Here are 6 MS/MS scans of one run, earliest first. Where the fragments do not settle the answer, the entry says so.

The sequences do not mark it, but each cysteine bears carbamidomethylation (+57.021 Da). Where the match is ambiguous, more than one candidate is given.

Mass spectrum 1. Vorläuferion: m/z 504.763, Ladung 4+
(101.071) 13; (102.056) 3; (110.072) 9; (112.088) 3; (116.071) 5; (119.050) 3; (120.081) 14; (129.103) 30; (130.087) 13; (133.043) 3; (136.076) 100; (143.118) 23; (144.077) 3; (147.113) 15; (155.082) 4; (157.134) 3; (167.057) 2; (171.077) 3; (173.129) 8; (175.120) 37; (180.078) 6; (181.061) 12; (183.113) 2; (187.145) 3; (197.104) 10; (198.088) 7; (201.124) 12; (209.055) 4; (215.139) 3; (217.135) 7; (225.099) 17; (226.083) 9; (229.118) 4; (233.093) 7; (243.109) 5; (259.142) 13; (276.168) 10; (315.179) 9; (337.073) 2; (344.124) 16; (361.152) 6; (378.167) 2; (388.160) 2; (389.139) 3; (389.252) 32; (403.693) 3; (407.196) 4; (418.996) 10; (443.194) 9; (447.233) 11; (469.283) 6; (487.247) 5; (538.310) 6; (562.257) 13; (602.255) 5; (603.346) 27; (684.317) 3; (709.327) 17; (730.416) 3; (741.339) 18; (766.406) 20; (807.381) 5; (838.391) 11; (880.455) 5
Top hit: none found

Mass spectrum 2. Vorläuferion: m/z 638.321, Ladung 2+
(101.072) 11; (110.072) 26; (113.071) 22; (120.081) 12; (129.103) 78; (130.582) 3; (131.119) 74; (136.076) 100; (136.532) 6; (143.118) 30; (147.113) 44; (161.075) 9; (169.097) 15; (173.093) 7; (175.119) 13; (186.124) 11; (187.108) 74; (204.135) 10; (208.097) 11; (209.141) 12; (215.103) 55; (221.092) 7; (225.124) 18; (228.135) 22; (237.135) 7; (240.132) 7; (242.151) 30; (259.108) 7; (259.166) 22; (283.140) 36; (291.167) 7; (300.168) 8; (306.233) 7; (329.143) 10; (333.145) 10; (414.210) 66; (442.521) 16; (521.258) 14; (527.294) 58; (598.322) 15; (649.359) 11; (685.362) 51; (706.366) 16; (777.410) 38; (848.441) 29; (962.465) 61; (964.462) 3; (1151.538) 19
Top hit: no confident match

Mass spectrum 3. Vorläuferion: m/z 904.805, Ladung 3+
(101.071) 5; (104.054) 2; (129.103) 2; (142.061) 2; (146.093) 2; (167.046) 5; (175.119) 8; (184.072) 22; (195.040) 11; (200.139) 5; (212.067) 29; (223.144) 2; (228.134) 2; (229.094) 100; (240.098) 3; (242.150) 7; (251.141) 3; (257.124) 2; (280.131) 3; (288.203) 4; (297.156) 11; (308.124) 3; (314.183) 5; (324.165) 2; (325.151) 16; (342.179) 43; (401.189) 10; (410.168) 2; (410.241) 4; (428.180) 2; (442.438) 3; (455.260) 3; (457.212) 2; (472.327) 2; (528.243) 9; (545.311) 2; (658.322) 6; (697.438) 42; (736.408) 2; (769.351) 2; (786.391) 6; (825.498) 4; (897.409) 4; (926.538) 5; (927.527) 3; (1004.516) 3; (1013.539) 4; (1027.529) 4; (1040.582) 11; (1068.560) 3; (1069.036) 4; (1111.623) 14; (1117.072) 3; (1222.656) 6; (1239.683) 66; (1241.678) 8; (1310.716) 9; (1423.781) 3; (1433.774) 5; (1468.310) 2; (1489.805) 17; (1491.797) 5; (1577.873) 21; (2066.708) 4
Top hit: no peptide assigned

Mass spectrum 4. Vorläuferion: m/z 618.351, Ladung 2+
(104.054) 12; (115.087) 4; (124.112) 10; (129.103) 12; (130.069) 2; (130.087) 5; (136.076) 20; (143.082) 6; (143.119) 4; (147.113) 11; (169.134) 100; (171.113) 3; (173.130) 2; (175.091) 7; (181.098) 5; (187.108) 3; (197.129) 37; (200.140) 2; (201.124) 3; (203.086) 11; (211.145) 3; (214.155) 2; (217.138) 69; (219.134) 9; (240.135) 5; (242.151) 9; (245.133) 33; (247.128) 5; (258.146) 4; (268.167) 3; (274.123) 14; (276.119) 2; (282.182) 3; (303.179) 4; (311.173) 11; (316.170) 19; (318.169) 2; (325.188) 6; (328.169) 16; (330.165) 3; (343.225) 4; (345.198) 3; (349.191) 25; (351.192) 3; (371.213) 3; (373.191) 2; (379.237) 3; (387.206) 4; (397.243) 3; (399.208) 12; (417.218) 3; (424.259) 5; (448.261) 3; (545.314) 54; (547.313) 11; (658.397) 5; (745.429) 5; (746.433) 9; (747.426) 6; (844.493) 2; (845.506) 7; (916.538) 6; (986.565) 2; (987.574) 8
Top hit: none found

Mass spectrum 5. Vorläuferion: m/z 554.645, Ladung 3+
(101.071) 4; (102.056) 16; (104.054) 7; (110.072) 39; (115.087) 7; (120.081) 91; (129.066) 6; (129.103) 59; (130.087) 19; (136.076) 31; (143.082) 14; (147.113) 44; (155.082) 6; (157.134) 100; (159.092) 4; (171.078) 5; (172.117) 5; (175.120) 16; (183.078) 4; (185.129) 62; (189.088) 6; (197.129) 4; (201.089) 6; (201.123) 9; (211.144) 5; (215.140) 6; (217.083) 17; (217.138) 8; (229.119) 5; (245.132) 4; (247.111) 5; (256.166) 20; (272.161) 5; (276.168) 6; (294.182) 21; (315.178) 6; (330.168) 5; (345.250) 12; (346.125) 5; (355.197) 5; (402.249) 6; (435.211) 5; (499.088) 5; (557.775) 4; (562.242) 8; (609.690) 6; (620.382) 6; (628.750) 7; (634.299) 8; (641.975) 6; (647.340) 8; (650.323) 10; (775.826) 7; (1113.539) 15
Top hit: IAALSEEAEKAAALFK
Reliability: 0.90
Other possibilities: none in contention
Elemental formula: C75H124N18O24 | Share of listed intensity explained: 65% | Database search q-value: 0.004 | From protein: Nuclease SbcCD subunit C (sbcC, A0AAE6M7S3) | Protein positions: 597-612
Assigned peaks: 102.056 imm E, 115.087 int AA-CO, 120.081 imm F, 129.103 y1-H2O, 130.087 y1-NH3, 143.082 int AA, 147.113 y1, 157.134 a2, 183.078 int EA-H2O, 185.129 b2, 189.088 int SE-CO, 201.089 int EA, 201.123 int LS, 217.083 int SE, 256.166 b3, 272.161 int ALS, 294.182 y2, 330.168 int LSE, 346.125 int SEE, 620.382 y6, 647.340 y12++

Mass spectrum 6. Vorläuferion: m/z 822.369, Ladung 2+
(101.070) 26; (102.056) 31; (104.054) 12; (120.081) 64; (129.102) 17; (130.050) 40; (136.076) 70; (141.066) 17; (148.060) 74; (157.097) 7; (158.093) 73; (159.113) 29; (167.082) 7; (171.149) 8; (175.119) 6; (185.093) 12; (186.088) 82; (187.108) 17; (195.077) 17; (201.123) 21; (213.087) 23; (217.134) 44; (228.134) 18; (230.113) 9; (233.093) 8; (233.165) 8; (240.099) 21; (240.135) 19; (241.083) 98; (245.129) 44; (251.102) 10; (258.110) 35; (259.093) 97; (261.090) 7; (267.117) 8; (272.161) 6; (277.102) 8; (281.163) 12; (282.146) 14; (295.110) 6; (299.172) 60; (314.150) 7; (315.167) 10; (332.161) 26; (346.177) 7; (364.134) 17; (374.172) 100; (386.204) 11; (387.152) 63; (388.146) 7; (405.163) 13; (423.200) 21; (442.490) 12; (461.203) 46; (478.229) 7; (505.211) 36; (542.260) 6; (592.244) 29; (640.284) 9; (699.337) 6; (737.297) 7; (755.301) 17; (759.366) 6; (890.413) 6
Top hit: NAISPFEMYSVQEE
Reliability: 0.95
Other possibilities: none in contention
Elemental formula: C72H106N16O26S | Share of listed intensity explained: 79% | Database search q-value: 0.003 | From protein: Uncharacterized protein (FUT82_04225, A0A0B7GWT7) | Protein positions: 121-134
Assigned peaks: 101.070 imm Q, 102.056 imm E, 104.054 imm M, 120.081 imm F, 130.050 y1-H2O, 136.076 imm Y, 148.060 y1, 157.097 int SP-CO, 158.093 a2, 159.113 int SV-CO, 167.082 int SP-H2O, 185.093 int SP, 186.088 b2, 187.108 int SV, 201.123 int IS, 217.134 int PF-CO, 228.134 int VQ, 230.113 int QE-CO, 233.093 int YS-H2O, 240.099 int QE-H2O, 245.129 int PF, 251.102 int YS, 258.110 int QE, 259.093 y2-H2O, 261.090 int EM, 267.117 int MY-CO, 272.161 int AIS, 277.102 y2, 281.163 b3-H2O, 282.146 b3-NH3, 295.110 int MY, 299.172 b3, 314.150 int SPF-H2O, 315.167 int SVQ, 332.161 int SPF, 374.172 int PFE, 386.204 b4, 387.152 y3-H2O, 405.163 y3, 461.203 int SPFE, 478.229 int YSVQ, 505.211 int PFEM, 737.297 y6-NH3, 759.366 b7, 890.413 b8

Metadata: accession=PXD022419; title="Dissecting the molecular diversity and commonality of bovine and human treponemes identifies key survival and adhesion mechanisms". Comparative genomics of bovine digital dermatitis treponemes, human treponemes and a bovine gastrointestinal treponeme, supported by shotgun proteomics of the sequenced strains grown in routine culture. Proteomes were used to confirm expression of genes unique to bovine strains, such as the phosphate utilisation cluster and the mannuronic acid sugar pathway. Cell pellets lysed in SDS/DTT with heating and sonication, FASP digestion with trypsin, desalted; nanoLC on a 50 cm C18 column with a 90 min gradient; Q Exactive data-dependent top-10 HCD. Enzyme used for proteolysis: trypsin. Analysis was carried out on Q Exactive.